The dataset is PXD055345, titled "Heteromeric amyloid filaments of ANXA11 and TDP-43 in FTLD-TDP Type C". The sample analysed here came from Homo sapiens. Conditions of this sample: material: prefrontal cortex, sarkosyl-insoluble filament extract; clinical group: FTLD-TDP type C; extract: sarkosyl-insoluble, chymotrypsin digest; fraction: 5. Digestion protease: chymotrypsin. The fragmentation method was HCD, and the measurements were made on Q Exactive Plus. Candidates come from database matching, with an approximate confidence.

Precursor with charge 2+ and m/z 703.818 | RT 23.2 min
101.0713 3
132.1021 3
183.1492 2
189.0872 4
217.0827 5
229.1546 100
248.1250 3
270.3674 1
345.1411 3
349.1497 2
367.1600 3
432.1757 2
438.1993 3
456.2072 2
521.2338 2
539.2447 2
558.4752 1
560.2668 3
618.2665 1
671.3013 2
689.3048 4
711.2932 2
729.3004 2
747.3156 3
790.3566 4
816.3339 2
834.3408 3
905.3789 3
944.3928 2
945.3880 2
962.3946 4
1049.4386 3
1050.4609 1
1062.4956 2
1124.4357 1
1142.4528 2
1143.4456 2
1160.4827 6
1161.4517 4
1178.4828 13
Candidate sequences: {"SEQSKETN[+0.9840]GSEPL": "99%"}
Chemical formula: C56H91N15O27; Backbone bonds with an ion: 10 of 12; Protein match: Reticulon-3 (RTN3, O95197); Location: 711-723; Organism: Homo sapiens; Observed mass: 1405.621 Da; Order taken from the database: S1-E2, G9-S10
Annotation: 132.1021 is y1, 229.1546 is y2, 1062.4956 is y10, 217.0827 is b2, 345.1411 is b3, 432.1757 is b4, 560.2668 is b5, 689.3048 is b6, 790.3566 is b7, 905.3789 is b8, 1049.4386 is b10, 1178.4828 is b11, 671.3013 is b6-H2O, 944.3928 is b9-H2O, 945.3880 is b9-NH3, 1160.4827 is b11-H2O, 1161.4517 is b11-NH3, 189.0872 is a2, 101.0713 is imm. Q